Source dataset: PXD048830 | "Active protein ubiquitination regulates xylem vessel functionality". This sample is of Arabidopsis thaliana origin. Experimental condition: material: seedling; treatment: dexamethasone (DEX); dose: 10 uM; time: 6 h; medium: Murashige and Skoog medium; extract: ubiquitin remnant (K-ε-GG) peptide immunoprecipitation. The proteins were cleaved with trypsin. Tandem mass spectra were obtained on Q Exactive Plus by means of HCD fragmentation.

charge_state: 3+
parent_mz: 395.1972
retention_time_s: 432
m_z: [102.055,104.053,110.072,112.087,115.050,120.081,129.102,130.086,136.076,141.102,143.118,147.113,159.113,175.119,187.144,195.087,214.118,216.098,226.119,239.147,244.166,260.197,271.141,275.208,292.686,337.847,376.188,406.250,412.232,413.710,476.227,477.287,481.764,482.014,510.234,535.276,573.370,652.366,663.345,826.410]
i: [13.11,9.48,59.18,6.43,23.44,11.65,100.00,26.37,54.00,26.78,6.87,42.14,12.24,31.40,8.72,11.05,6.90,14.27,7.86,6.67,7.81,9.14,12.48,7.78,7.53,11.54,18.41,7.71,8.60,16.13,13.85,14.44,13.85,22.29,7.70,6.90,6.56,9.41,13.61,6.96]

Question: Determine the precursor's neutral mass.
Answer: 1182.570 Da, which is the difference m/z − 1.00728 multiplied by 3.

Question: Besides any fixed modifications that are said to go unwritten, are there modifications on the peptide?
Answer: Yes, list a diglycine remnant of ubiquitin on K2.

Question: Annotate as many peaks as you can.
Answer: 147.113 is y1, 275.208 is y2, 406.250 is y3, 477.287 is y4, 239.147 is y4++, 663.345 is y6, 826.410 is y7, 413.710 is y7++, 129.102 is y1-H2O, 130.086 is y1-NH3, 510.234 is b8-H2O++, 102.055 is immonium E, 104.053 is immonium M, 136.076 is immonium Y

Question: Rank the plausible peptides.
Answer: DK[+114.0429]YGEAMKK (99%)

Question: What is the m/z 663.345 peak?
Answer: The peak at m/z 663.345 is assigned to y6, which represents the last 6 residues (GEAMKK), charge 1+.

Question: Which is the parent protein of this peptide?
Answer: Adenosine kinase 1 (ADK1, Q9SF85), residues 93 to 101 (not unique: other genes encoding it, 5).

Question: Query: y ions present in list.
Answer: y1, y2, y3, y4, y6 and y7.

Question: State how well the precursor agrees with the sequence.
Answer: A theoretical m/z of 395.1974 puts the error at -0.5 ppm.